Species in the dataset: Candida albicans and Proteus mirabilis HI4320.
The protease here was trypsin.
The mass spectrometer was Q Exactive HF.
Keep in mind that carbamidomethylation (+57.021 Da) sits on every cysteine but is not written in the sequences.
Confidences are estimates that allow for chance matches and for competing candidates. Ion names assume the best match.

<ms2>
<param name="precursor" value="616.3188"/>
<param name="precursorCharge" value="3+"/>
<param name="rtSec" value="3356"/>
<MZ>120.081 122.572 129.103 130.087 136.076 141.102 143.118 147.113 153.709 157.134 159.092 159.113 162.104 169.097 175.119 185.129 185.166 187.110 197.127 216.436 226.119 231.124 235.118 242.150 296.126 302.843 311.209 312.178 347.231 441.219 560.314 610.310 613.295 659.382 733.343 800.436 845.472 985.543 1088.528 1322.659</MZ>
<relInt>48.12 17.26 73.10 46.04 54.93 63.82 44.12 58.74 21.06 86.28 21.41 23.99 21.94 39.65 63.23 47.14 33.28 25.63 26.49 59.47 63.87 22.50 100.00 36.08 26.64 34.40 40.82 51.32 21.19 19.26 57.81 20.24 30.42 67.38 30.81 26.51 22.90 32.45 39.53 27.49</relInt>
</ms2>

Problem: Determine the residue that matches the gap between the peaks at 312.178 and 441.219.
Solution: The gap is 129.041, which matches glutamate (E), residue mass 129.043.

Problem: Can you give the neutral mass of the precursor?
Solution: With 1.00728 as the proton mass, (m/z − 1.00728) × 3 = 1845.935 Da.

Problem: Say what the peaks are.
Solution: 175.119 (y1 +R), 312.178 (y2 +H), 441.219 (y3 +E), 800.436 (y6 +FVI), 1088.528 (y8 +CQ), 613.295 (y9 2+ +H), 1322.659 (y10 +P), 187.110 (b2 +VS), 169.097 (b2-H2O), 159.113 (a2), 610.310 (prec-H2O 3+), 226.119 (int(PAG)), 242.150 (int(AGI)), 120.081 (immonium F)

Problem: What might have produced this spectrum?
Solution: VSPAGIPHCQFVIEHR - 99%

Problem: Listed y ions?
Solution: y1, y2, y3, y6, y8, y9 and y10.

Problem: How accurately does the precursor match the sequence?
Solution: Using the theoretical m/z of 616.3176, one obtains an error of +2.0 ppm.

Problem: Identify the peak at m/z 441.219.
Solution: Assignment for m/z 441.219: y3, i.e. the last 3 residues (EHR), charge 1+.